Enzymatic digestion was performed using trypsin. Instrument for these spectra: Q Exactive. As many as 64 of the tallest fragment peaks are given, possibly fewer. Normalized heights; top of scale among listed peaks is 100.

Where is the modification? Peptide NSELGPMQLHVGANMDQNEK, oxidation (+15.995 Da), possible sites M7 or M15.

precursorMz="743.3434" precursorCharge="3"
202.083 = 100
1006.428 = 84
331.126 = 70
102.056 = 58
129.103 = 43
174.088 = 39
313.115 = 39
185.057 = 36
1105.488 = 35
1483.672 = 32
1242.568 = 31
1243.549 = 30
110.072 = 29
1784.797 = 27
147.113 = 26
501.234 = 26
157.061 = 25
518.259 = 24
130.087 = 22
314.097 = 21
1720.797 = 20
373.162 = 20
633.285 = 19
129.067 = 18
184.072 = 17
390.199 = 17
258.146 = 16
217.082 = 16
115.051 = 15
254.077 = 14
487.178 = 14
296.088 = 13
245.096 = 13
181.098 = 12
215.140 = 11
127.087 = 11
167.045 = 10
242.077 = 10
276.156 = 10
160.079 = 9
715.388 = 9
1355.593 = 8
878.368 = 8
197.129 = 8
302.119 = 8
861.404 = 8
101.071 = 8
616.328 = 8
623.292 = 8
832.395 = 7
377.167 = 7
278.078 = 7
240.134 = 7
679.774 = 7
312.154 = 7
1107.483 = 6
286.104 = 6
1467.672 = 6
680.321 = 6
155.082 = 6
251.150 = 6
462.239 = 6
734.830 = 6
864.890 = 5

The position is M7, as in NSELGPM[Oxidation]QLHVGANMDQNEK. The ions y9+ at 1006.428, y10+ at 1105.488 and y11+ at 1242.568 fit M7 and not M15.

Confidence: 99%
Fragment ions:
m/z 147.113: y1+
m/z 276.156: y2+
m/z 390.199: y3+
m/z 518.259: y4+
m/z 633.285: y5+
m/z 878.368: y7+
m/z 1006.428: y9+
m/z 1105.488: y10+
m/z 1242.568: y11+
m/z 1784.797: y16+
m/z 202.083: b2+
m/z 331.126: b3+
m/z 501.234: b5+
m/z 129.103: y1-H2O+
m/z 130.087: y1-NH3+
m/z 258.146: y2-H2O+
m/z 184.072: b2-H2O+
m/z 185.057: b2-NH3+
m/z 313.115: b3-H2O+
m/z 314.097: b3-NH3+
m/z 174.088: a2+
m/z 127.087: int(GP-CO)
m/z 129.067: int(GA)
m/z 155.082: int(GP)
m/z 217.082: int(SE)
m/z 245.096: int(PM[Oxidation])
m/z 251.150: int(LH)
m/z 302.119: int(GPM[Oxidation])
m/z 487.178: int(DQNE)
m/z 101.071: imm Q
m/z 102.056: imm E
m/z 110.072: imm H